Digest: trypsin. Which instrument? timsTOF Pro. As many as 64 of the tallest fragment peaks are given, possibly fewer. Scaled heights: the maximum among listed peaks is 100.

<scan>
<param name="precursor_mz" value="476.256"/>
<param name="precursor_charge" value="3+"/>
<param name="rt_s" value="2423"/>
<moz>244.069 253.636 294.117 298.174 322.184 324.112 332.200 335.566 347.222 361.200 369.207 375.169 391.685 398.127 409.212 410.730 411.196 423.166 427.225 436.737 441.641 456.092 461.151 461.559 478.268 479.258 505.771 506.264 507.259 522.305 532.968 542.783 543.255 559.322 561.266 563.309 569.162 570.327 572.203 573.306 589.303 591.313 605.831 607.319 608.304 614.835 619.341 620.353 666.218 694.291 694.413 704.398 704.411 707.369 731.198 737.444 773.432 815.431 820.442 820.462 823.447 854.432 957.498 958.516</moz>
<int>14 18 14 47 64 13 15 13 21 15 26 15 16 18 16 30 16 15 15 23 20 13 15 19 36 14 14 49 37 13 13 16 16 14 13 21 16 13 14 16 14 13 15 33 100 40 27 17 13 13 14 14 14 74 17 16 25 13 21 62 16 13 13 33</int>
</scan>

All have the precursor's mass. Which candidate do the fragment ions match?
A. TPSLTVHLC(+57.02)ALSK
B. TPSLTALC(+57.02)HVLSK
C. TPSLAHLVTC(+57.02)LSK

Candidate C: TPSLAHLVTC(+57.02)LSK.

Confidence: very strong
Fragment assignments:
  298.174 internal PSL
  322.184 internal LAH
  347.222 y(3)
  375.169 internal TC(+57.02)L
  410.730 y(7)++
  479.258 y(8)++
  505.771 y(9)-H2O++
  506.264 y(9)-NH3++
  507.259 y(4)
  589.303 b(6)-H2O
  605.831 y(11)-H2O++
  607.319 b(6)
  608.304 y(5)
  614.835 y(11)++
  707.369 y(6)
  820.462 y(7)
  957.498 y(8)